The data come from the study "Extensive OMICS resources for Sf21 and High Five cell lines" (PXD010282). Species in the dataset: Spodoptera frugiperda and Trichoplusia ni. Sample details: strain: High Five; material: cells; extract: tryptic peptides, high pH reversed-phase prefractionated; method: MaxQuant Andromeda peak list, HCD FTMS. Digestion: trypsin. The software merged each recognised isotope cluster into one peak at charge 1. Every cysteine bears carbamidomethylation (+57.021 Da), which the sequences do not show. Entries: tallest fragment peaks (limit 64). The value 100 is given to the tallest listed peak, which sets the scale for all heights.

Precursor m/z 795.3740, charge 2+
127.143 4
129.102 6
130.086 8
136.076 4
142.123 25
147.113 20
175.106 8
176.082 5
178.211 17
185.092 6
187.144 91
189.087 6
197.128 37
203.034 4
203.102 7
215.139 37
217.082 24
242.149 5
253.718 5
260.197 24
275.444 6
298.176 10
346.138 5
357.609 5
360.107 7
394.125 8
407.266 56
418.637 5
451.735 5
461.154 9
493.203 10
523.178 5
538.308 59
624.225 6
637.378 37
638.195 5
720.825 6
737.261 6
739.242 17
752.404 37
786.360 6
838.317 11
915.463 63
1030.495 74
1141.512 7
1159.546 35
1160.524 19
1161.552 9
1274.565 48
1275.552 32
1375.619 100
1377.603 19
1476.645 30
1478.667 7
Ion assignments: 147.113 y(1) +K, 260.197 y(2) +L, 407.266 y(3) +F, 538.308 y(4) +M, 637.378 y(5) +V, 752.404 y(6) +D, 915.463 y(7) +Y, 1030.495 y(8) +D, 1159.546 y(9) +E, 1274.565 y(10) +D, 1375.619 y(11) +T, 1476.645 y(12) +T, 215.139 b(2) +IT, 129.102 y(1)-H2O, 130.086 y(1)-NH3, 197.128 b(2)-H2O, 298.176 b(3)-H2O, 187.144 a(2), 175.106 int TT-CO, 185.092 int TT-H2O, 189.087 int TD-CO, 203.102 int TT, 217.082 int TD, 360.107 int DED, 394.125 int DYD, 461.154 int TDED, 136.076 imm. Y
Proposed sequence: ITTDEDYDVMFLK
Est. probability: 99%
Mods: none
Elemental formula: C71H108N14O25S
Mass error: +0.2 ppm
Bonds covered: 12 of 12
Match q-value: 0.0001
Neutral mass: 1588.733 Da
Order not fixed by the main ion series: none